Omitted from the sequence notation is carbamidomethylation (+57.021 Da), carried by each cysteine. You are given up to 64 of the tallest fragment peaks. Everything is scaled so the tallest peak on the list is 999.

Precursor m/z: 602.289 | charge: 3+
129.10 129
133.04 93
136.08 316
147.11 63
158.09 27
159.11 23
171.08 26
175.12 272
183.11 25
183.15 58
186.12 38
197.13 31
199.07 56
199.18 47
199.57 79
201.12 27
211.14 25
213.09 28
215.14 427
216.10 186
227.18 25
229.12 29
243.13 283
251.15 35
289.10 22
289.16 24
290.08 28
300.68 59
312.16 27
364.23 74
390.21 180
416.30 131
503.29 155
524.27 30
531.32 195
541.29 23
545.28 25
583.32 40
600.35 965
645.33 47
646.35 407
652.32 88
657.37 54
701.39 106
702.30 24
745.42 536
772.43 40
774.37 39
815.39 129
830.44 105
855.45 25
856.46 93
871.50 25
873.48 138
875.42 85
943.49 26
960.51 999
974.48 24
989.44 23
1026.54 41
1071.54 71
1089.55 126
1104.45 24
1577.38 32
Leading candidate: IIHCQYCETPLTNR (confidence 99%)
Modified residues: only the fixed ones
Formula: C76H121N23O24S2
Calculated mass: 1803.8396 Da
Explained intensity: 36%
Backbone bonds with an ion: 12 of 13
Observed mass: 1803.845 Da
Order not fixed by the main ion series: none
Labelled peaks:
129.10 129 unassigned
133.04 93 imm. C(cam)
136.08 316 imm. Y
147.11 63 unassigned
158.09 27 y1-NH3
159.11 23 unassigned
171.08 26 unassigned
175.12 272 y1
183.11 25 unassigned
183.15 58 unassigned
186.12 38 unassigned
197.13 31 unassigned
199.07 56 unassigned
199.18 47 a2
199.57 79 unassigned
201.12 27 unassigned
211.14 25 unassigned
213.09 28 unassigned
215.14 427 unassigned
216.10 186 unassigned
227.18 25 b2
229.12 29 unassigned
243.13 283 unassigned
251.15 35 unassigned
289.10 22 unassigned
289.16 24 y2
290.08 28 unassigned
300.68 59 y5²⁺
312.16 27 unassigned
364.23 74 b3
390.21 180 y3
416.30 131 unassigned
503.29 155 y4
524.27 30 b4
531.32 195 unassigned
541.29 23 unassigned
545.28 25 unassigned
583.32 40 y5-NH3
600.35 965 y5
645.33 47 unassigned
646.35 407 unassigned
652.32 88 b5
657.37 54 unassigned
701.39 106 y6
702.30 24 unassigned
745.42 536 unassigned
772.43 40 unassigned
774.37 39 unassigned
815.39 129 b6
830.44 105 y7
855.45 25 unassigned
856.46 93 unassigned
871.50 25 unassigned
873.48 138 unassigned
875.42 85 unassigned
943.49 26 unassigned
960.51 999 unassigned
974.48 24 unassigned
989.44 23 unassigned
1026.54 41 unassigned
1071.54 71 unassigned
1089.55 126 unassigned
1104.45 24 b8
1577.38 32 unassigned
Looks chimeric with: IDVTEAEAQAR (2+), giving b2 229.12, y6 645.33, y7 774.37, y8 875.42, y9 974.48

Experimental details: Sample organism: Schistosoma mansoni. Sample details: material: esophageal fragment; time: adult, 45 days after mouse infection. Digest: trypsin.